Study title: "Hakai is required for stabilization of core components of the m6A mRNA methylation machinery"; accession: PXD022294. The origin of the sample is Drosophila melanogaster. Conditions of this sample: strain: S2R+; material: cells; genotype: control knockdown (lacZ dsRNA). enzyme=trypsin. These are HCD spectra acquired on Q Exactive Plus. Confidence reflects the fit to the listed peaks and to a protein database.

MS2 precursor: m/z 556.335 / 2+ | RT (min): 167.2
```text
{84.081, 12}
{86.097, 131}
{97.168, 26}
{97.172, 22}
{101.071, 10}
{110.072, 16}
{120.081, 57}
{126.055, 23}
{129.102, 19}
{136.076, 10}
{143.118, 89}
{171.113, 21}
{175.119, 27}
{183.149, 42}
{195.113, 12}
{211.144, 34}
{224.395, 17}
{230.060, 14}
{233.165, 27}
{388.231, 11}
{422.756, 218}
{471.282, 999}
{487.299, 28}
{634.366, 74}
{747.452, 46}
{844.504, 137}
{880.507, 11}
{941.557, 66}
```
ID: GIPPLFVNVR [0.99]
Theoretical neutral mass: 1110.6550 Da
Matched intensity: 91%
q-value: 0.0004
Organism: Drosophila melanogaster
Measured neutral mass: 1110.655 Da
Order not fixed by the main ion series: G1-I2, N8-V9
Assignments: 86.097 is imm. L/I; 120.081 is imm. F; 143.118 is a2; 171.113 is b2; 175.119 is y1; 183.149 is internal IP-CO; 195.113 is internal PP; 211.144 is internal IP; 388.231 is y3; 422.756 is y7++; 471.282 is y8++; 487.299 is y4; 634.366 is y5; 747.452 is y6; 844.504 is y7; 941.557 is y8